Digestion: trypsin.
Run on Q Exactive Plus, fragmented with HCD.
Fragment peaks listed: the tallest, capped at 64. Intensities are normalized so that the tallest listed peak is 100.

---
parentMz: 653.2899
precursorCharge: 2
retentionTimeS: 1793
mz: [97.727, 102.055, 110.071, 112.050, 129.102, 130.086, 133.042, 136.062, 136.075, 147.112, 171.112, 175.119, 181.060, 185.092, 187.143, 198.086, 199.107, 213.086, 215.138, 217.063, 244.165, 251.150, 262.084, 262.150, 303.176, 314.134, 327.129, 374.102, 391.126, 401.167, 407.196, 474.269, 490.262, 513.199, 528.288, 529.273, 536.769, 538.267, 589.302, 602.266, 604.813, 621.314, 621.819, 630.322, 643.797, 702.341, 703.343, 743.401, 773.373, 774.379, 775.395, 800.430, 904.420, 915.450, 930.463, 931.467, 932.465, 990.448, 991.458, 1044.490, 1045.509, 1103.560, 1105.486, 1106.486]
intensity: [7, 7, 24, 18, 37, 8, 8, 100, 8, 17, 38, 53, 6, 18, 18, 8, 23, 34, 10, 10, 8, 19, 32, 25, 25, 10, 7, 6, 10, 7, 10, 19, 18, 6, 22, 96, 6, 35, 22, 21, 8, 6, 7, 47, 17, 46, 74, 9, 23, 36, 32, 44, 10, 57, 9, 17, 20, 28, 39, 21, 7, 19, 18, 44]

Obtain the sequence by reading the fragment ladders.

Neutral precursor mass: 1304.565 Da, from m/z 653.2899 at charge 2+.

The y series is read from the C-terminus and starts from water plus a proton (19.018):
y1 175.119: +156.101 = R
y2 303.176: +128.057 = Q
y4 529.273: +226.097 = a gap (could be E + P, in either order)
y5 630.322: +101.049 = T
y6 743.401: +113.079 = L/I
y7 800.430: +57.029 = G
y8 915.450: +115.020 = D
y9 1044.490: +129.040 = E
Mass difference, last y ion to MH+: 261.08 = a gap (could be C(+57.02) + T, or M(+15.99) + N, in either order)

The b-ion series, read from the N-terminus, with a start of 1.007 (one proton):
b2 262.084: +261.077 = a gap (could be C(+57.02) + T, or M(+15.99) + N, in either order)
b3 391.126: +129.042 = E

Combined: <261.077>EDGLT<226.097>QR. These steps give only the mass of each gap. I and L are not distinguished.

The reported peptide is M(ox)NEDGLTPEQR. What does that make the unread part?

Gap 261.077 -> M(ox)N (261.078)
Gap 226.097 -> PE (226.095)
The peptide's calculated mass is 1304.567 Da.

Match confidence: 99%
Identified fragments:
  175.119 y1 +R
  303.176 y2 +Q
  529.273 y4 +PE
  630.322 y5 +T
  743.401 y6 +L
  800.430 y7 +G
  915.450 y8 +D
  1044.490 y9 +E
  262.084 b2 +M(ox)N
  391.126 b3 +E
  198.086 b2-CH4SO
  327.129 b3-CH4SO
  374.102 b3-NH3
  102.055 imm(E)
Further peaks fit a co-eluting peptide: TPDSEAPDVESR (2+), giving b2 199.107, y2 262.150, b3 314.134, b4 401.167, y4 490.262, y6 702.341, y7 773.373